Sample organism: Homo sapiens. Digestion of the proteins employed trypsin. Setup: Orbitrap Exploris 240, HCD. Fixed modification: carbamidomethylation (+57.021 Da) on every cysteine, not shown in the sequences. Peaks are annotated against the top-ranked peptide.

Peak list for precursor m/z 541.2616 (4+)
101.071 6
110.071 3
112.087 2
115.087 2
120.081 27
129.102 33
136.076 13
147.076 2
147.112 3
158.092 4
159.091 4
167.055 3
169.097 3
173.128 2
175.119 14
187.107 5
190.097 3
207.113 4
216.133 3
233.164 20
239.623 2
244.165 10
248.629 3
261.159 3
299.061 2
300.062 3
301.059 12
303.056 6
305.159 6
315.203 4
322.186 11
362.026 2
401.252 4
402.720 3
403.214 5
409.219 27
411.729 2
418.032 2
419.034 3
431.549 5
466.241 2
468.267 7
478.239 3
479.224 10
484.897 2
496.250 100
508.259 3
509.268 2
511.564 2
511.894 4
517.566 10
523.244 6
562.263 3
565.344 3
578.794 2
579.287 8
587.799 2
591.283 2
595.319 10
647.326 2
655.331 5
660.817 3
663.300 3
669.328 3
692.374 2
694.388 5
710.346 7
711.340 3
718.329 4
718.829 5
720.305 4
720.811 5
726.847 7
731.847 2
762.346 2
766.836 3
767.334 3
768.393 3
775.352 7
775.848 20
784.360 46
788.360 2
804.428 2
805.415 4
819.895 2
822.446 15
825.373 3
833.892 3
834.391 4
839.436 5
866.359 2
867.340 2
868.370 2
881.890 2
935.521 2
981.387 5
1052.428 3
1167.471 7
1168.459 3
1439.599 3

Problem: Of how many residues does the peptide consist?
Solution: Length: 18 residues.

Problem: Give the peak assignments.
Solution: y1 175.12, y2 322.19, y3 409.22, y4 496.25, y4(2+) 248.63, y5 595.32, y6 710.35, y7 825.37, y13(2+) 788.36, b4 401.25, b10(2+) 587.80, b11(2+) 669.33, b12(2+) 726.85, b12(3+) 484.90, b13(2+) 784.36, b13(3+) 523.24, b14(2+) 833.89, y1-NH3 158.09, y2-NH3 305.16, y4-H2O 478.24, y4-NH3 479.22, y4-H2O(2+) 239.62, b2-NH3 169.10, b10-H2O(2+) 578.79, b10-NH3(2+) 579.29, b11-NH3(2+) 660.82, b12-NH3(2+) 718.33, b13-H2O(2+) 775.35, b13-NH3(2+) 775.85, internal VS 187.11, internal SK 216.13, immonium R-NH3 112.09, immonium F 120.08, immonium Y 136.08, immonium W 159.09, b12-NH3(2+) 13C 718.83, b14(2+) 13C 834.39

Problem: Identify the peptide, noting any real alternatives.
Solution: KGSKWNTRESYDDVSSFR (99%)

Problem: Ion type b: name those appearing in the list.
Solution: b4, b10, b11, b12, b13 and b14.

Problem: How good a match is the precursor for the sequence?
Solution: We calculate m/z 541.2620, so the error is -0.7 ppm.

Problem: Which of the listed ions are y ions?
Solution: y1, y2, y3, y4, y5, y6, y7 and y13.

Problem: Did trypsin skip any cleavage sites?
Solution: No cut occurred after K1, K4 and R8, so the count is 3.